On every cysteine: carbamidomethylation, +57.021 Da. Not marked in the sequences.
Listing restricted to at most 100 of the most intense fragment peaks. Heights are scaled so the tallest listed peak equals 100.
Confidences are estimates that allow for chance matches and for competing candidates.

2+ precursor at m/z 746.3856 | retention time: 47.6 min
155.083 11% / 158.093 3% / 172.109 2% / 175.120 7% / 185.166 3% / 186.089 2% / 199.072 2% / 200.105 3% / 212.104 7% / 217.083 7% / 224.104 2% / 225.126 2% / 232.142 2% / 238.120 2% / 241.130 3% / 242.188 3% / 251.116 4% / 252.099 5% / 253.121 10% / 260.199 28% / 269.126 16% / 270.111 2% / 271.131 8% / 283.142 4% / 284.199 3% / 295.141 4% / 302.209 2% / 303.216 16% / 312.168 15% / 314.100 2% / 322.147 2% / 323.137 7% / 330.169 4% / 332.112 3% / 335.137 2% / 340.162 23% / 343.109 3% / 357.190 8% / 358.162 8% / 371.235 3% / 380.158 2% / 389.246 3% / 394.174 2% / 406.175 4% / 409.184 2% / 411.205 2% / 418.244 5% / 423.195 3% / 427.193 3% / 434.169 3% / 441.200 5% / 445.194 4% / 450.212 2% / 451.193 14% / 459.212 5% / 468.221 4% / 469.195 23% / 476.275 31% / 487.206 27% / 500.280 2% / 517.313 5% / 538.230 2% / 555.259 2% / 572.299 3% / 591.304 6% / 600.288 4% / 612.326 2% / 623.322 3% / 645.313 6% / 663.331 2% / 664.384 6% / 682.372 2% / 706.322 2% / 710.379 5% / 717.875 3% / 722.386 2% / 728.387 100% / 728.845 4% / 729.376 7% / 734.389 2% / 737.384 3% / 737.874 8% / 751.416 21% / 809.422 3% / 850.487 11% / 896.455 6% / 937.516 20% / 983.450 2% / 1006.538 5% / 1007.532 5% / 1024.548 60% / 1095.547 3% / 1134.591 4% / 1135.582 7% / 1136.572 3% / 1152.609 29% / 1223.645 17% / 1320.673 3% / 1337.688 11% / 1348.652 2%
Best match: GPNAQSSVSFVDRK
Reliability: 99%
Modifications: none; Share of listed intensity explained: 48%; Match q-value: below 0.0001; Residues the ladder does not order: R13-K14
Matched peaks:
* 1024.548 = y9
* 1152.609 = y10
* 340.162 = b4
* 751.416 = y6
* 937.516 = y8
* 1223.645 = y11
* 269.126 = b3
* 303.216 = y2
* 312.168 = a4
* 451.193 = b5-NH3
* 155.083 = b2
* 1337.688 = y12
* 850.487 = y7
* 737.874 = prec-NH3++
* 1135.582 = y10-NH3
* 212.104 = int. PN
* 323.137 = b4-NH3
* 664.384 = y5
* 517.313 = y4
* 252.099 = b3-NH3
* 418.244 = y3
* 1007.532 = y9-H2O iso1
* 1006.538 = y9-H2O
* 468.221 = b5
* 283.142 = int. PNA
* 1134.591 = y10-H2O
* 251.116 = b3-H2O
* 737.384 = prec-H2O++
* 200.105 = int. AQ
* 1320.673 = y12-NH3
* 158.093 = int. NA-CO
* 717.875 = y13++
* 241.130 = a3
* 555.259 = b6
* 612.326 = y11++
* 186.089 = int. NA
* 538.230 = b6-NH3
* 172.109 = int. AQ-CO
* 450.212 = b5-H2O
* 411.205 = int. PNAQ
* 734.389 = y6-NH3

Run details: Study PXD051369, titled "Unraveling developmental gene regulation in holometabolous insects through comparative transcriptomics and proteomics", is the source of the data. Organism(s): Bombyx mori. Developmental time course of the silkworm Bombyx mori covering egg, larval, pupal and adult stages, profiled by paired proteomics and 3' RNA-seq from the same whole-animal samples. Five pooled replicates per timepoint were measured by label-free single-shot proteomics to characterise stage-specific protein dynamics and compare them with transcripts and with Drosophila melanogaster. Sample details: material: whole animal; time: egg, freshly laid (white); stage: egg. The proteins were cleaved with trypsin. Data were collected with HCD fragmentation on Orbitrap Exploris 480.